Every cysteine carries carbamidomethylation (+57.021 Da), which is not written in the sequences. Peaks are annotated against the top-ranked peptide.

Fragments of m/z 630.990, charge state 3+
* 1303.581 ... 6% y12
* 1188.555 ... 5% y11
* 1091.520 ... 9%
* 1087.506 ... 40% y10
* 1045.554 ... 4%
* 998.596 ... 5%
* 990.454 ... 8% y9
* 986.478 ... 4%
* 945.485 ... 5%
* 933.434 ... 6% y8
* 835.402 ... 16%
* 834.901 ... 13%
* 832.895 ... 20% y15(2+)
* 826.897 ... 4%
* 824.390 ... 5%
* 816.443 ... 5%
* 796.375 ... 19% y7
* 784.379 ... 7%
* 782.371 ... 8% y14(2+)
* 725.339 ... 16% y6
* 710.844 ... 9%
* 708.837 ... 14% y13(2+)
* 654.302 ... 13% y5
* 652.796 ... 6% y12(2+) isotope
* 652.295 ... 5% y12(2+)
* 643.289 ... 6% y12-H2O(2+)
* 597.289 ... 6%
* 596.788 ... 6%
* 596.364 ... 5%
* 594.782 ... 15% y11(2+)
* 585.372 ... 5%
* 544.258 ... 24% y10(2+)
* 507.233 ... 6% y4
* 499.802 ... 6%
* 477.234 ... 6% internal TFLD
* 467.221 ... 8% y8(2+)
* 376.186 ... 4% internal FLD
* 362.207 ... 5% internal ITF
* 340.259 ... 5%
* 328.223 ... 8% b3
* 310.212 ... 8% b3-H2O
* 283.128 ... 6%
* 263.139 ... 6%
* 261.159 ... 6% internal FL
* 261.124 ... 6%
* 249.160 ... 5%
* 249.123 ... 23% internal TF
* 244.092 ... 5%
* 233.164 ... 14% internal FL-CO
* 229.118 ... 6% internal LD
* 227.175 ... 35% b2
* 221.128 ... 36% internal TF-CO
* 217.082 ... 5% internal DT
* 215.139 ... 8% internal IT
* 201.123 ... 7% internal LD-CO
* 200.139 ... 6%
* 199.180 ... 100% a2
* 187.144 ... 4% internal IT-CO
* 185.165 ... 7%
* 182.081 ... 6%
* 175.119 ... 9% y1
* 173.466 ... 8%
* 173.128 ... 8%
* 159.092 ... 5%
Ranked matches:
1. LITFLDTPGHAAFSNMR, 99%
PTMs: none
Elemental formula: C85H131N23O24S
Monoisotopic mass: 1889.9458 Da
Backbone bonds with an ion: 13 of 16
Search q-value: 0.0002
Precursor neutral mass: 1889.948 Da

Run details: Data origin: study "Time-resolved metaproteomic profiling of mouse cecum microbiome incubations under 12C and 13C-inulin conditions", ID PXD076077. The proteins were cleaved with trypsin. The instrument was Orbitrap Fusion, and the fragmentation method was HCD.